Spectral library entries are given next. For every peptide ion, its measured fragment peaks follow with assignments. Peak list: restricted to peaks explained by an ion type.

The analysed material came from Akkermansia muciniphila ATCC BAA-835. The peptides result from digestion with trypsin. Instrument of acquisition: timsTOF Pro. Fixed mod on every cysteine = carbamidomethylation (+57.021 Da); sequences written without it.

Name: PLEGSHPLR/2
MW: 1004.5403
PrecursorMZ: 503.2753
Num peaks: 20
312.188 1 a(3)
340.189 5 b(3)
368.224 1 y(3)-NH3
385.255 9 y(3)
389.199 3 y(7)-H2O++
398.209 1 y(7)++
411.164 3 internal-EGSH
494.271 6 p-H2O++
522.312 8 y(4)
591.330 2 y(5)-H2O
593.303 4 a(6)
603.294 1 b(6)-H2O
609.344 5 y(5)
621.300 10 b(6)
666.366 43 y(6)
795.408 58 y(7)
831.435 2 b(8)
891.469 1 y(8)-NH3
908.492 33 y(8)
1005.542 100 p
Estimated confidence: high

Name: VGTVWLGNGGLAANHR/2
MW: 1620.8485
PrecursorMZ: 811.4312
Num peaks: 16
357.210 3 b(4)
497.258 2 y(4)
543.290 2 b(5)
568.293 2 y(5)
638.365 1 b(6)-H2O
713.389 2 b(7)
738.411 2 y(7)
761.896 4 y(15)++
795.422 2 y(8)
802.422 2 p-H2O++
802.919 3 p-NH3++
909.466 3 y(9)
966.482 7 y(10)
1079.555 1 y(11)
1265.653 4 y(12)
1621.848 100 p
Estimated confidence: high